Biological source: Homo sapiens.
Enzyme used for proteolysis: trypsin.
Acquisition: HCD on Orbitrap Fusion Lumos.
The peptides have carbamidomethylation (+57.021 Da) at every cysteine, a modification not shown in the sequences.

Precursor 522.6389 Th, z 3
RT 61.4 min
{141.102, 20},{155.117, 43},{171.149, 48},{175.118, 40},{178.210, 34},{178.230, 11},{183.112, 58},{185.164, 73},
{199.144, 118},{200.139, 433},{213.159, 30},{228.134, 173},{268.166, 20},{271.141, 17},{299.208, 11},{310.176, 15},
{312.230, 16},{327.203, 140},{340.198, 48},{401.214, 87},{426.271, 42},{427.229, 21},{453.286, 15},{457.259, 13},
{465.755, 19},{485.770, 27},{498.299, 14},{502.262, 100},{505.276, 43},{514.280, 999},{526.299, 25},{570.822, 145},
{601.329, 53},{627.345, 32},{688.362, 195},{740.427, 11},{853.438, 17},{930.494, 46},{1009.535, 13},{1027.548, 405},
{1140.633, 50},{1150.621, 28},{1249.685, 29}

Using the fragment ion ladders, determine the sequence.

The uncharged mass of the precursor at m/z 522.6389 (3+) is 1564.895 Da.

y ions in order from the C-terminus, measured from water plus a proton (19.018):
y1 175.118: +156.100 = R
y3 401.214: +226.096 = a gap that may be E + P (this step gives no order)
y4 502.262: +101.048 = T
y5 601.329: +99.067 = V
y6 688.362: +87.033 = S
y? 930.494: +242.132 = a gap that may be E + L/I, or K + N (this step gives no order)
y? 1027.548: +97.054 = P
y? 1140.633: +113.085 = L/I
Subtracting the last y ion from MH+: 425.27 = an unresolved gap

Here is the b series, read from the N-terminus and starting from a proton (1.007):
b2 228.134: +227.127 = a gap that may be A + R, or L/I + N, or Q + V (this step gives no order)
b3 327.203: +99.069 = V
b4 426.271: +99.068 = V

Together the steps give <227.127>VVLP<242.132>SVT<226.096>R, with each open stretch written as its mass. Any L could be I.

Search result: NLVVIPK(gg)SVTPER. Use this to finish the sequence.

227.127 = NL (calculated 227.127)
242.132 = K(gg) (calculated 242.138)
226.096 = PE (calculated 226.095)
The whole peptide comes to 1564.894 Da, against 1564.895 measured.

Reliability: 99%
Peaks accounted for: y8(2+) = 514.28 | a2 = 200.14 | y8 = 1027.55 | y6 = 688.36 | b2 = 228.13 | y9(2+) = 570.82 | b3 = 327.20 | internal-VV = 199.14 | y4 = 502.26 | y3 = 401.21 | internal-LV-CO = 185.16 | y5 = 601.33 | y9 = 1140.63 | internal-VV-CO = 171.15 | internal-PK(gg) = 340.20 | y7 = 930.49 | y8-H2O(2+) = 505.28 | b4 = 426.27 | y1 = 175.12 | internal-PK(gg)SVT = 627.35 | internal-LV = 213.16 | internal-PK(gg)SV = 526.30 | internal-PK(gg)S = 427.23 | y7(2+) = 465.76 | internal-LVV = 312.23 | b3-NH3 = 310.18 | y8-H2O = 1009.54 | a3 = 299.21